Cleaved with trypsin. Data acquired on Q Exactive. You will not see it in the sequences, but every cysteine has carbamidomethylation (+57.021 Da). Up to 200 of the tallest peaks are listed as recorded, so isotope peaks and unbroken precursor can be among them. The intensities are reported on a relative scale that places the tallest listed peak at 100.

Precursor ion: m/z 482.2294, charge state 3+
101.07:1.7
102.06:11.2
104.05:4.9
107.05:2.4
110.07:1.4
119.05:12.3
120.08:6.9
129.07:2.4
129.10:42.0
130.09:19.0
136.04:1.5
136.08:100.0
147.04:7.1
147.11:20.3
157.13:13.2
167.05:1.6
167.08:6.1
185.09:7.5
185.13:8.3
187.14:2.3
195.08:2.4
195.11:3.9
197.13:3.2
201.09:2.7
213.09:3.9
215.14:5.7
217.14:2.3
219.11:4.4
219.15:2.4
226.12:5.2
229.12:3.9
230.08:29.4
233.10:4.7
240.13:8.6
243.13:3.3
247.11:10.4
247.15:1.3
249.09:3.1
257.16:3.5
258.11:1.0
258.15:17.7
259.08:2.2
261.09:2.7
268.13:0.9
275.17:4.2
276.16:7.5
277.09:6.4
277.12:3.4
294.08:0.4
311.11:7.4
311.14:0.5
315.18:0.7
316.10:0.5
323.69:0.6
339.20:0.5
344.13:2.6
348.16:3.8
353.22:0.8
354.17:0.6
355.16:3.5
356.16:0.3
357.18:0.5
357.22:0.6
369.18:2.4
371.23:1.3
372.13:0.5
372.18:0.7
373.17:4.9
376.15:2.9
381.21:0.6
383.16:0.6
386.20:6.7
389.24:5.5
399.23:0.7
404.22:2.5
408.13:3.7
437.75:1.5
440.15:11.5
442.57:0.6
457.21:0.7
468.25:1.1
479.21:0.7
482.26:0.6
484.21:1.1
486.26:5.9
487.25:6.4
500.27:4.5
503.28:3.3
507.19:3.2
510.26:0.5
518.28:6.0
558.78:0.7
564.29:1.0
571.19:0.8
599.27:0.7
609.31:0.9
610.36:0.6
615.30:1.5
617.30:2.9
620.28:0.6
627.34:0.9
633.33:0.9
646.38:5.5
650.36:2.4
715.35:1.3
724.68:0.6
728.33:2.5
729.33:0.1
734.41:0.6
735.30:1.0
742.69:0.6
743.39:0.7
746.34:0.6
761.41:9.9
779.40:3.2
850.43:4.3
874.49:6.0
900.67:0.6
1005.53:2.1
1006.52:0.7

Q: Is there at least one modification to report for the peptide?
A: Yes, specifically oxidation on M2.

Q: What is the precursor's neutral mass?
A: 1443.666 Da; that is (m/z − 1.00728) times 3.

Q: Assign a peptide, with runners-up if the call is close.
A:
1. YM(ox)EMIDKEIEK (confidence 99%)

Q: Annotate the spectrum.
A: 147.11 is y1 | 276.16 is y2 | 389.24 is y3 | 518.28 is y4 | 646.38 is y5 | 323.69 is y5^2 | 761.41 is y6 | 874.49 is y7 | 437.75 is y7^2 | 1005.53 is y8 | 311.11 is b2 | 440.15 is b3 | 571.19 is b4 | 129.10 is y1-H2O | 130.09 is y1-NH3 | 258.15 is y2-H2O | 371.23 is y3-H2O | 500.27 is y4-H2O | 315.18 is y5-NH3^2 | 743.39 is y6-H2O | 558.78 is y9-H2O^2 | 247.11 is b2-CH4SO | 376.15 is b3-CH4SO | 507.19 is b4-CH4SO | 620.28 is b5-CH4SO | 735.30 is b6-CH4SO | 215.14 is internal-EI-CO | 229.12 is internal-ID | 233.10 is internal-EM-CO | 243.13 is internal-EI | 249.09 is internal-M(ox)E-CO | 259.08 is internal-M(ox)E-H2O | 261.09 is internal-EM | 277.09 is internal-M(ox)E | 354.17 is internal-EIE-H2O | 355.16 is internal-DKE-H2O | 357.22 is internal-IDK | 372.18 is internal-EIE | 373.17 is internal-DKE | 408.13 is internal-M(ox)EM | 486.26 is internal-IDKE | 102.06 is imm E | 104.05 is imm M | 136.08 is imm Y | 356.16 is internal-DKE-H2O+i
Probable co-eluting peptide: LAEFVEQK/2 at m/z 482.26, with 185.13 is b2 | 275.17 is y2 | 404.22 is y3 | 503.28 is y4 | 650.36 is y5 | 779.40 is y6 | 850.43 is y7